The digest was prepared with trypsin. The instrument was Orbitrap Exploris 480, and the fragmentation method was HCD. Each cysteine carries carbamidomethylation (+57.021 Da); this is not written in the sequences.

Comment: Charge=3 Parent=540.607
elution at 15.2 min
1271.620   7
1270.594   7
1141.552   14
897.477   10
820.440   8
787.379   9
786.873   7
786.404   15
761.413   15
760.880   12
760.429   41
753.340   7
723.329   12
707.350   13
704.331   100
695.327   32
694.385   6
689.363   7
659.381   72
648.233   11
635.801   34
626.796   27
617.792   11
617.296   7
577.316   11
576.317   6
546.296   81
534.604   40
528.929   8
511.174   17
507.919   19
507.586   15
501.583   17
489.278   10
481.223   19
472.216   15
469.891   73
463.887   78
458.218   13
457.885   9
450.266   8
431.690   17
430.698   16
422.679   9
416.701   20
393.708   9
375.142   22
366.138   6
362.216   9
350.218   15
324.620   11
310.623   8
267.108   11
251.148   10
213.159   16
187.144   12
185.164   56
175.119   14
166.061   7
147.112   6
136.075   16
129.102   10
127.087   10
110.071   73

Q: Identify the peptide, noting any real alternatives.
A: VLHEEDHTLGNSLR
How sure: 99%

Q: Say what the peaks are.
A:
H immonium 110.07
y1 175.12
a2 185.16
b2 213.16
int. LH 251.15
int. HE 267.11
b3 350.22
b7(2+) 430.70
y12(3+) 469.89
b8-18(2+) 472.22
b8(2+) 481.22
y4 489.28
y13(3+) 507.59
y13(3+) 13C 507.92
int. HEED 511.17
prec-18(3+) 534.60
y5 546.30
y11-18(2+) 626.80
y11(2+) 635.80
y6 659.38
y12-18(2+) 695.33
y12(2+) 704.33
b6 723.33
y7 760.43
y13(2+) 760.88
y8 897.48
y10 1141.55
y11 1270.59